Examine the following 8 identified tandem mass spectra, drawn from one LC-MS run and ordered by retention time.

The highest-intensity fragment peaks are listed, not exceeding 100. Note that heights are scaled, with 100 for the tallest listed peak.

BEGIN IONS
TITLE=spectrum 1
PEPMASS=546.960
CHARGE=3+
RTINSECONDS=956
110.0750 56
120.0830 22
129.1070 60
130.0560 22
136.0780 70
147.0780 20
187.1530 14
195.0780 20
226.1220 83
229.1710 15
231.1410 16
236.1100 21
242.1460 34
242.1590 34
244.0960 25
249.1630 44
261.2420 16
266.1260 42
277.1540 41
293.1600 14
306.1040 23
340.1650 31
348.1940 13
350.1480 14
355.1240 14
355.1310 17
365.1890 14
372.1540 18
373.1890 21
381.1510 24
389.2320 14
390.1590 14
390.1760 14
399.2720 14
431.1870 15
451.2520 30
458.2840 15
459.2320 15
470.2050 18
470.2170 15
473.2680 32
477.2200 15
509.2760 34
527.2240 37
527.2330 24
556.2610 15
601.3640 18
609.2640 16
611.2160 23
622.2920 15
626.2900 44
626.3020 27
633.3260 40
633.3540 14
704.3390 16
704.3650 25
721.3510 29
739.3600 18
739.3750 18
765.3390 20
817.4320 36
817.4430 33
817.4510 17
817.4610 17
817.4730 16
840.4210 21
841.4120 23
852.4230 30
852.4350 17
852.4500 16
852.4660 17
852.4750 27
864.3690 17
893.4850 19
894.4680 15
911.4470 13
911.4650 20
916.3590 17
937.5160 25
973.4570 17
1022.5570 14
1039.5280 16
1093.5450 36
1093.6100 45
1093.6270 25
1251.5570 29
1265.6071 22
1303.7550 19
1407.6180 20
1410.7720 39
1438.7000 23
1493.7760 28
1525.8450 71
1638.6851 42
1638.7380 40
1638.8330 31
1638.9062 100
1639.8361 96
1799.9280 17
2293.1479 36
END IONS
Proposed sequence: NPQFIKATIVHQDQ
Est. probability: 99%
Theoretical neutral mass: 1637.8526 Da | Cleavages seen: 9 of 13 | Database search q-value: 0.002 | Residues the ladder does not order: N1-Q3, F4-I5, Q12-D13
Fragment annotation:
y5	626.29
y12-NH3	1410.77
y4	527.22
b3	340.17
y6-H2O	721.35
y2-H2O	244.10
y7 13C	841.41
immonium F	120.08
y7	840.42
b2-NH3	195.08
y8	911.47
y1	147.08
y6	739.38
b4-NH3	470.21
y3-H2O	372.15
y9	1039.53
y5-NH3	609.26
y3	390.16
y9-NH3	1022.56

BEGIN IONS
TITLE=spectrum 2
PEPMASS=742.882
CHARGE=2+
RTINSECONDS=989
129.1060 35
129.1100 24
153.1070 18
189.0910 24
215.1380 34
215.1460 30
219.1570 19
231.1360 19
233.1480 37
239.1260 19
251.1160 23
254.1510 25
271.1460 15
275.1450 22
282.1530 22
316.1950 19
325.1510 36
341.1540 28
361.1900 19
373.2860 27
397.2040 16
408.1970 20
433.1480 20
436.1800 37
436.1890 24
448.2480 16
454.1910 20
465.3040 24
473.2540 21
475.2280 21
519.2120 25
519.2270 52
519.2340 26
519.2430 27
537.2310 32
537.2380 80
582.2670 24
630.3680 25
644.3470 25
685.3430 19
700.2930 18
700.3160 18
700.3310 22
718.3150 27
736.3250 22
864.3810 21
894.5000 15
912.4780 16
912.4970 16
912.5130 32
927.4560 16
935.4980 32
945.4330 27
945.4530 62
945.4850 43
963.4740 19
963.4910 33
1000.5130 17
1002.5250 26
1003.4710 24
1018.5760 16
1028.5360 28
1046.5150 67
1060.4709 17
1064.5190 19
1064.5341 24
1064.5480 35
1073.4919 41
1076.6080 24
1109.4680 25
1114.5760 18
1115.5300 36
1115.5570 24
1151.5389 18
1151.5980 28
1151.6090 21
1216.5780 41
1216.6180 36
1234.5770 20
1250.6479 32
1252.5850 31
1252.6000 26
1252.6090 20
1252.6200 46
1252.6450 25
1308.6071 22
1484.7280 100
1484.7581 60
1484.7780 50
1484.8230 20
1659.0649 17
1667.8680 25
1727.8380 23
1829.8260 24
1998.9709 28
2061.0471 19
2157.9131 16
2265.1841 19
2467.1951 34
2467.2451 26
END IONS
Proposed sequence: ESGPTTYKVTSTLT
Est. probability: 99%
Theoretical neutral mass: 1483.7406 Da | Cleavages seen: 8 of 13 | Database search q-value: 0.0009 | Residues the ladder does not order: E1-P4, L13-T14
Fragment annotation:
prec	1484.73
b10-H2O	1046.52
b9-H2O	945.45
y2	233.15
y2-H2O	215.14
y12-H2O	1250.65
b7-H2O	718.32
a2	189.09
b7	736.33
b8	864.38
b9-H2O(2+)	473.25
b5-H2O	454.19
b12	1252.61
b12-H2O	1234.58
b10	1064.52
b9	963.47
y3-H2O	316.20
b11	1151.54
y10	1114.58
y8-NH3(2+)	448.25
y8	912.50
y8-H2O	894.50

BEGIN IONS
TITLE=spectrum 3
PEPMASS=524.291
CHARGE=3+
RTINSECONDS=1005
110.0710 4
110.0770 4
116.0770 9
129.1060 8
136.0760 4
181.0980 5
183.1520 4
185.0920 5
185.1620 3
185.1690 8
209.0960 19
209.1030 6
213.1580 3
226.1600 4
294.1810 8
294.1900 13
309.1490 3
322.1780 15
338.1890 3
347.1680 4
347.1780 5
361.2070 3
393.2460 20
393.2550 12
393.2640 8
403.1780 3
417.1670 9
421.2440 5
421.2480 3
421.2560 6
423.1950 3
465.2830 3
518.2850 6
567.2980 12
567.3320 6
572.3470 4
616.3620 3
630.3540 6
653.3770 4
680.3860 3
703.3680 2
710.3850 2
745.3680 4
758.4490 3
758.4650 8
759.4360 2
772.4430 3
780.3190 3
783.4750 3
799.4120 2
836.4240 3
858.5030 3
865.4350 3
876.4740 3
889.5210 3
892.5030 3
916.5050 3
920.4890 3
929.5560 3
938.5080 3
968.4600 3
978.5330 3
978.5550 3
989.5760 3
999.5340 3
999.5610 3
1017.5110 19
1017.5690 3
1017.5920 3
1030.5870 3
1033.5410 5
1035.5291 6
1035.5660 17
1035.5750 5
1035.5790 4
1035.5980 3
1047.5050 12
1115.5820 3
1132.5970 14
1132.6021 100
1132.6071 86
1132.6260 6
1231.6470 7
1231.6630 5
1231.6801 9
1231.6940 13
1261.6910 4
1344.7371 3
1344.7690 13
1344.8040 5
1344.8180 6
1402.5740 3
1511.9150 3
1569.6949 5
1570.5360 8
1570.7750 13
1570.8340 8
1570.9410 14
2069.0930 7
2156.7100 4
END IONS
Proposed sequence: EPIVPGGYKIRGSTP
Est. probability: 99%
Theoretical neutral mass: 1569.8515 Da | Cleavages seen: 7 of 14 | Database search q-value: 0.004 | Residues the ladder does not order: E1-P2, G7-Y8, I10-P15
Fragment annotation:
y11	1132.61
b2-H2O	209.10
y10	1035.57
b3-H2O	322.18
y13	1344.77
y12	1231.68
y10(2+)	518.29
y6	630.35
b4-H2O	421.24
immonium Y	136.08
y7	758.45
y11-NH3	1115.58
y9	978.53
y10-H2O	1017.57

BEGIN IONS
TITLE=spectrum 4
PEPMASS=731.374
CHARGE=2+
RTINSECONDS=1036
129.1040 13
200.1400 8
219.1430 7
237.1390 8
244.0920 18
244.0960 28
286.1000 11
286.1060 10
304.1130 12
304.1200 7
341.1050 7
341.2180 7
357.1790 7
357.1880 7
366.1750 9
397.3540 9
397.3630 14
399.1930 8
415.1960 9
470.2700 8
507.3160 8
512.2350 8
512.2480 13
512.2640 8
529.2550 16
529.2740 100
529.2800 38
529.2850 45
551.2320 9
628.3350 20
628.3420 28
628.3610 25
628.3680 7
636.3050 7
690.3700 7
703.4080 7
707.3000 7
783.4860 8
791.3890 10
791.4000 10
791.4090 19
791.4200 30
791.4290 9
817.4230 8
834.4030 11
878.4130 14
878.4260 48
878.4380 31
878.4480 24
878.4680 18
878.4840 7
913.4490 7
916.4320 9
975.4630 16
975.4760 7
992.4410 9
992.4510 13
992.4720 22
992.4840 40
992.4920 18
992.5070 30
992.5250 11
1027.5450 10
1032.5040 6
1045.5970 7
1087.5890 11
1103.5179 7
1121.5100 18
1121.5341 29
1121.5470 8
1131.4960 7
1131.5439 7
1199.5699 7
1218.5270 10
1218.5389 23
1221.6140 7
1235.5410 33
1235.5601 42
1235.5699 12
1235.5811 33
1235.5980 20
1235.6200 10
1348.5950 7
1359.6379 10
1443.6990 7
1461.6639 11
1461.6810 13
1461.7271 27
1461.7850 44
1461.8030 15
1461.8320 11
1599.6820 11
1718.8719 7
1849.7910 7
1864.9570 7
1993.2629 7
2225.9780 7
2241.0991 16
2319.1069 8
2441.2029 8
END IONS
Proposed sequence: LLNENSYVPREAG
Est. probability: 99%
Theoretical neutral mass: 1460.7260 Da | Cleavages seen: 7 of 12 | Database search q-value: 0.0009 | Residues the ladder does not order: P9-G13
Fragment annotation:
y5	529.27
y9	992.48
y8	878.44
y10	1121.53
y6	628.34
prec	1461.73
y11-NH3	1218.54
y7	791.41
y9-NH3	975.46
y5-NH3	512.25
y11	1235.57
b7	834.40
y4-NH3	415.20
b8-NH3	916.43
b4	470.27
int. LNE	357.18
int. REA	357.19
y10-H2O	1103.52
b3	341.22

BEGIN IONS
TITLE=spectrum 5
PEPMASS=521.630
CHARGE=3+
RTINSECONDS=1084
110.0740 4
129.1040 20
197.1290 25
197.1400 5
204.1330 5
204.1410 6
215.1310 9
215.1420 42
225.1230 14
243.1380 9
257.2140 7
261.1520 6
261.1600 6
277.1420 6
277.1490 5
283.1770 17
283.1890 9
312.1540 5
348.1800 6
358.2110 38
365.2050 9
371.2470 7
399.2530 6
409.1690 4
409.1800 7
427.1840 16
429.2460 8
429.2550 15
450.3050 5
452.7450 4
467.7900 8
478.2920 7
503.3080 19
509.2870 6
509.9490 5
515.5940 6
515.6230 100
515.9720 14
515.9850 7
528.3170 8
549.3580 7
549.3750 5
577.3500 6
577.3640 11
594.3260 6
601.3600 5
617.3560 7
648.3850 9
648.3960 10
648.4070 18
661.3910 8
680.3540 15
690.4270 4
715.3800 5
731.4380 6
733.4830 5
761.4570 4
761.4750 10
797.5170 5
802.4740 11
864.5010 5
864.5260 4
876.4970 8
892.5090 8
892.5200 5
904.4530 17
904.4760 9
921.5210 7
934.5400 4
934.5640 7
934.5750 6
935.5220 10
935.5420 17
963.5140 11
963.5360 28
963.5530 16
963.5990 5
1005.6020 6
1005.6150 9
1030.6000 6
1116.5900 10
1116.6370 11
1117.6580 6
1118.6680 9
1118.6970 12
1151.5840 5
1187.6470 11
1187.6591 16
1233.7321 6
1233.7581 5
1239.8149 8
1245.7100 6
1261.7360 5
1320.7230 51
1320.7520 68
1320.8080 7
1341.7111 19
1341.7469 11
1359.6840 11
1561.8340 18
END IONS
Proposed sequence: ELSDIAHRIVAPGKG
Est. probability: 99%
Theoretical neutral mass: 1561.8576 Da | Cleavages seen: 11 of 14 | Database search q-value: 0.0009 | Residues the ladder does not order: E1-L2, R8-I9, K14-G15
Fragment annotation:
prec-H2O(3+)	515.62
y13	1320.75
a2	215.14
y4	358.21
y10(2+)	503.31
b13-H2O	1341.71
b8-H2O	904.45
int. PGK	283.18
b11-H2O	1187.66
b4-H2O	427.18
b13(2+)	680.35
prec-NH3(3+)	515.97
b2-H2O	225.12
b10-H2O	1116.64
b13	1359.68
y11	1118.67
b2	243.14
y5(2+)	215.13
int. AHR	365.21
y5	429.25
y6	528.32
y9(2+)	467.79
y9	934.56
int. IAHR	478.29
y12(2+)	617.36
b10-H2O 13C	1117.66
y8(2+)	399.25
b9-H2O(2+)	509.29
y12	1233.73
y3	261.15
y10	1005.60
b11-H2O(2+)	594.33
y2	204.13
b3-H2O	312.15
y8	797.52
b8-H2O(2+)	452.75
immonium H	110.07

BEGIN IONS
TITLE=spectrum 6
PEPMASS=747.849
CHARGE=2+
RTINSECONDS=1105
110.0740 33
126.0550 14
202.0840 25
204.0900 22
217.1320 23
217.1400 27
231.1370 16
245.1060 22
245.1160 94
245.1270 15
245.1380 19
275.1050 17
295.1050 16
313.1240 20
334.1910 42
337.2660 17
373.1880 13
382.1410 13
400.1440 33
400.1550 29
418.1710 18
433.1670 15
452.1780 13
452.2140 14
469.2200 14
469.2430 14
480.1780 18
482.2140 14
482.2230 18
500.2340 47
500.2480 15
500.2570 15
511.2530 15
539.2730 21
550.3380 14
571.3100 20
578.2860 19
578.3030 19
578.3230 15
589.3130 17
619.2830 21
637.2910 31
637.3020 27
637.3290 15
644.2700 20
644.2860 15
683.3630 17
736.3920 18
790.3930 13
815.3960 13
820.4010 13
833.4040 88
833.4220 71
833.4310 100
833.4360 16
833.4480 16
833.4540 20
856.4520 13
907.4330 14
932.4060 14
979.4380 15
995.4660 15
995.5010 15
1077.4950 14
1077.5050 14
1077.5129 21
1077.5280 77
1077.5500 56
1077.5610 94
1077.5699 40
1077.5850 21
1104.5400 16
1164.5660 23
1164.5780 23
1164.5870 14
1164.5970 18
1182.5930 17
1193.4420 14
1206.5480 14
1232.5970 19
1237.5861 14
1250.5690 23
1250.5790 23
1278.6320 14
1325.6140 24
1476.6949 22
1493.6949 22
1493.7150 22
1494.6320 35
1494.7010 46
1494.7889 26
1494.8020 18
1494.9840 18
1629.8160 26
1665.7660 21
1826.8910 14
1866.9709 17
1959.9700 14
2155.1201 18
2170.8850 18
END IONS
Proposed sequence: ESNSPFPVHPGTPE
Est. probability: 99%
Theoretical neutral mass: 1493.6787 Da | Cleavages seen: 7 of 13 | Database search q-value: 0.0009 | Residues the ladder does not order: E1-S2, P5-F6, P7-V8, P10-T12, P13-E14
Fragment annotation:
y2	245.12
y10	1077.53
y8	833.42
y5	500.23
prec	1494.70
int. PVH	334.19
b4-H2O	400.14
immonium H	110.07
y6	637.29
y11	1164.57
b12	1250.58
y6-H2O	619.28
y10(2+)	539.27
b3-H2O	313.12
b6-H2O	644.27
int. PFPVH	578.30
b12-H2O	1232.60
y5-H2O	482.22
b4	418.17
int. PVHPGT	589.31
b9	995.47
y12	1278.63
y8-H2O	815.40

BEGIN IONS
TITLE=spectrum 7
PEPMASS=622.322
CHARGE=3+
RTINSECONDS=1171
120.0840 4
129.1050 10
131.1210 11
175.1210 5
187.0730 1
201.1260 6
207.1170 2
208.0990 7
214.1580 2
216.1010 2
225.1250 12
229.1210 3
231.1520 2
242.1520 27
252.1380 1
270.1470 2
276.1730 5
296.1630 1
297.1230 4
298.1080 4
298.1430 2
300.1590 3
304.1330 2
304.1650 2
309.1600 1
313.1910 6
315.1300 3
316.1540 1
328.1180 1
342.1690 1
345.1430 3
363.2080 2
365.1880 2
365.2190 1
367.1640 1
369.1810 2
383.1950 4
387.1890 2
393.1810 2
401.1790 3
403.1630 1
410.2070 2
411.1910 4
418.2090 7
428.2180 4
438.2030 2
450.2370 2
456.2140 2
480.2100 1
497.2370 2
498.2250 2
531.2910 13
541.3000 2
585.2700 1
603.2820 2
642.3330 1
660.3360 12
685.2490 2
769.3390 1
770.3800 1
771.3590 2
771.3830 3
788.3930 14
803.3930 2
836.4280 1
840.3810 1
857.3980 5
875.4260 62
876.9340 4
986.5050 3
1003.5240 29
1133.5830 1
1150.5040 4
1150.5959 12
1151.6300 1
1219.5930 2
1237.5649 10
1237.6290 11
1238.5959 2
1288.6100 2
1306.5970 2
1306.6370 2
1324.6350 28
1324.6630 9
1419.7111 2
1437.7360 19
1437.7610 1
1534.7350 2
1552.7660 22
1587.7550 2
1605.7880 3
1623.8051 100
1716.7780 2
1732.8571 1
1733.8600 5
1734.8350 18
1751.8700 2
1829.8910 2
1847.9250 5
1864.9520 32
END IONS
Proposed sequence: LQADLSSFKSQELNER
Est. probability: 99%
Theoretical neutral mass: 1863.9327 Da | Cleavages seen: 15 of 15 | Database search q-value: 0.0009 | Residues the ladder does not order: none
Fragment annotation:
y14	1623.81
y7	875.43
prec	1864.95
y8	1003.52
b2	242.15
y13	1552.77
y12	1437.74
y15-NH3	1734.84
y6	788.39
y4	531.29
y9	1150.60
b2-NH3	225.13
y5	660.34
y10	1237.63
y11	1324.66
y3	418.21
b3	313.19
int. LS	201.13
y15-H2O	1733.86
int. FK	276.17
y1	175.12
b4	428.22
b4-NH3	411.19
immonium F	120.08
y14-H2O	1605.79
int. SQE	345.14
int. ADL	300.16
int. QAD	315.13
y3-NH3	401.18
y8-NH3	986.51
int. DL	229.12
y11-H2O	1306.64
int. SQ	216.10
y6-NH3	771.36
y2	304.17
y10-H2O	1219.59
y14-H2O(2+)	803.39
b4-H2O	410.21
a2	214.16
y15	1751.87
b5	541.30
int. SFK	363.21
y13-H2O	1534.74
y12-H2O	1419.71
int. ADLS	387.19
int. SSFK	450.24
int. DLS-H2O	298.14
y9-NH3	1133.58
int. AD	187.07
int. DLS	316.15
b3-NH3	296.16
y5-H2O	642.33
y6-H2O	770.38

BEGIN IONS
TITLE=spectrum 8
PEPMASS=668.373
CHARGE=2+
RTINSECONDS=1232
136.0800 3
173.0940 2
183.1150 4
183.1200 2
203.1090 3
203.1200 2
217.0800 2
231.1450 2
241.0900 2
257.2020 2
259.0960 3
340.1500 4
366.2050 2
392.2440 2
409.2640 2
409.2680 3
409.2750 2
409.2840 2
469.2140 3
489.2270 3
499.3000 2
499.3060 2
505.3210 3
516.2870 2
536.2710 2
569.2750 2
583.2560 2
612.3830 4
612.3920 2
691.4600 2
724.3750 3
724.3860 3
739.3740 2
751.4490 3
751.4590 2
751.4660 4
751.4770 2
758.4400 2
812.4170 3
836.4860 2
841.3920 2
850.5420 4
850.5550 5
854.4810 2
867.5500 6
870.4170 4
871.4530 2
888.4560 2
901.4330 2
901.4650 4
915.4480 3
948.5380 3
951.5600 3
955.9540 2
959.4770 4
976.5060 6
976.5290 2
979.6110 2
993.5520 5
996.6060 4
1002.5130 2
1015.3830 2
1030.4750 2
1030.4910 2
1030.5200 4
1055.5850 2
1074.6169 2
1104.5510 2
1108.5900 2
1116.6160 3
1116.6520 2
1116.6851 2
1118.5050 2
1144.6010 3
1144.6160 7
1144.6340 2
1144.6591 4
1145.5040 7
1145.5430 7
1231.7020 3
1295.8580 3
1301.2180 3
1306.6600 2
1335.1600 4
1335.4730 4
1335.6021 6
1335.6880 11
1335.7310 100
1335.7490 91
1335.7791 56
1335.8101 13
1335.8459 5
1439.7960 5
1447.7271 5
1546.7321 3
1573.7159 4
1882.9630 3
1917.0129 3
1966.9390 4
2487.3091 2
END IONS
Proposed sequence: (pyro)-QVEEVRIRPAVG
Est. probability: 90%
Theoretical neutral mass: 1334.7306 Da | Cleavages seen: 5 of 11 | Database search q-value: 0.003 | Residues the ladder does not order: Q1-E3, V5-R6, P9-G12
Fragment annotation:
prec	1335.75
b10-NH3	1144.62
y8	867.55
b8	993.55
y6	612.38
b3	340.15
y8-NH3	850.54
y9	996.61
a2	183.12
b6	724.38
b8-NH3	976.53
y7-NH3	751.46
y5	499.30
y10-NH3	1108.59

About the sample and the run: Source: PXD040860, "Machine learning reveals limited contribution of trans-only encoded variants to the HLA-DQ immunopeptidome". Organism(s): Homo sapiens. Sample conditions: run type: fraction series; strain: IHW09100; material: HLA-homozygous B lymphoblastoid cells; medium: RPMI with 15% fetal bovine serum and sodium pyruvate; extract: HLA-DQ-bound peptides (SPVL3 antibody affinity eluate); fraction: RP-HPLC fraction 19. There was no protease digestion in this experiment. Note that the instrument was TripleTOF 5600.